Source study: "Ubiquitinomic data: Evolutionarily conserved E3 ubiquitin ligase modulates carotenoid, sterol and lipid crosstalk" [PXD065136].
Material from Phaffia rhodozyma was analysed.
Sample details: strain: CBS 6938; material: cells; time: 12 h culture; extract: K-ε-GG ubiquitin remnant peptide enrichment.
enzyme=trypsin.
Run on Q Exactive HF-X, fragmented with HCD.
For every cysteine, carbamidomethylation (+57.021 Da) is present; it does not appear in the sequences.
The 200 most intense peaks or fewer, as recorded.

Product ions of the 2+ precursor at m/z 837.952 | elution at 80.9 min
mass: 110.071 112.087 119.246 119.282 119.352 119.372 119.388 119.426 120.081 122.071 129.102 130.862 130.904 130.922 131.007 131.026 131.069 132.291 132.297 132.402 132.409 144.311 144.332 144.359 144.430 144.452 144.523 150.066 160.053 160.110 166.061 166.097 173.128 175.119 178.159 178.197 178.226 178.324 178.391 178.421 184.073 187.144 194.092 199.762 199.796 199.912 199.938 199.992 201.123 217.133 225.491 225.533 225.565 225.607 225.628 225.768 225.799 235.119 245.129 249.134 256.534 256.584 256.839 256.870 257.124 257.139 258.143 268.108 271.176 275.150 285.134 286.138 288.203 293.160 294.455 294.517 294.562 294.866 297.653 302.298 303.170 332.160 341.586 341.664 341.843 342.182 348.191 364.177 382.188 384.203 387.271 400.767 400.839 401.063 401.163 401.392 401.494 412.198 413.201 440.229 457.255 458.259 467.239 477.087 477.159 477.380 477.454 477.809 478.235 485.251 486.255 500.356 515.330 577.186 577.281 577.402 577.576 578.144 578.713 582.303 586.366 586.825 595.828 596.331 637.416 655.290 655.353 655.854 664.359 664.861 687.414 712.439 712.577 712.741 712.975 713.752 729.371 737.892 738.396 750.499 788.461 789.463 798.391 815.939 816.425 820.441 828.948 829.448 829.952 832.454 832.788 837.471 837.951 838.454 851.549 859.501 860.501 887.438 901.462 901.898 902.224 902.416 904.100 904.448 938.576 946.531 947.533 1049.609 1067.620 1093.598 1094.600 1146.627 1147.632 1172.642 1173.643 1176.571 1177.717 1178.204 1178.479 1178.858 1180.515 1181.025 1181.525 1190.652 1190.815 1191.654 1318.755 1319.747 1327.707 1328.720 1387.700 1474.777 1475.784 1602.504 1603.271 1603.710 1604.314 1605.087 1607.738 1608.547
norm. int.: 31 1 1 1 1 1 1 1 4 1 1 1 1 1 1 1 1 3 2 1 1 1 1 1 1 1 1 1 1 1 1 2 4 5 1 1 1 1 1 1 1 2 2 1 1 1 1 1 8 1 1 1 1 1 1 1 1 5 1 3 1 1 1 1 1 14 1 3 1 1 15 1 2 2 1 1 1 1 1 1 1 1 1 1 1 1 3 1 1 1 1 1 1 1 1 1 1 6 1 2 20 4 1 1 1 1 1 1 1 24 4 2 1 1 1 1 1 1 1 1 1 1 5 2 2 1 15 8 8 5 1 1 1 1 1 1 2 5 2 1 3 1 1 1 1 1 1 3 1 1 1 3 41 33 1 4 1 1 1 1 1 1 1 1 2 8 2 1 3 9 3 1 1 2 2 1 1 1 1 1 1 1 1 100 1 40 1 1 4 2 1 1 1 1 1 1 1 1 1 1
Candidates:
1. TVFHPFSATTAGGILR (prob. 99%)
Modified residues: none | Intensity explained: 78% | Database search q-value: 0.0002 | Order not fixed by the main ion series: T1-V2, G12-I14
Peak assignments:
Imm-H	110.07
Imm-R-NH3	112.09
Imm-F	120.08
a2	173.13
y1	175.12
b2	201.12
internal PF-CO	217.13
internal HP	235.12
internal PF	245.13
internal FH-CO	257.14
internal FH-CO isotope	258.14
y2-NH3	271.18
internal FH	285.13
internal FH isotope	286.14
y2	288.20
internal PFS	332.16
b3	348.19
internal FHP	382.19
internal VFH	384.20
a4	457.26
a4 isotope	458.26
b4-H2O	467.24
b4	485.25
b4 isotope	486.26
y5	515.33
b5	582.30
y6	586.37
y12-H2O++	586.83
y12++	595.83
y12++ isotope	596.33
y13-H2O++	655.35
y13-H2O++ isotope	655.85
y13++	664.36
y13++ isotope	664.86
y7	687.41
b6	729.37
y14++	737.89
y14++ isotope	738.40
y8	788.46
y8 isotope	789.46
b7-H2O	798.39
p-H2O++	828.95
p-H2O++ isotope	829.45
p-H2O++ 2nd isotope	829.95
p++	837.95
p++ isotope	838.45
y9	859.50
y9 isotope	860.50
b8	887.44
y10	946.53
y10 isotope	947.53
y11	1093.60
y11 isotope	1094.60
y12-H2O	1172.64
y12-H2O isotope	1173.64
y12	1190.65
y12 isotope	1191.65
y13	1327.71
y13 isotope	1328.72
b14	1387.70
y14	1474.78
y14 isotope	1475.78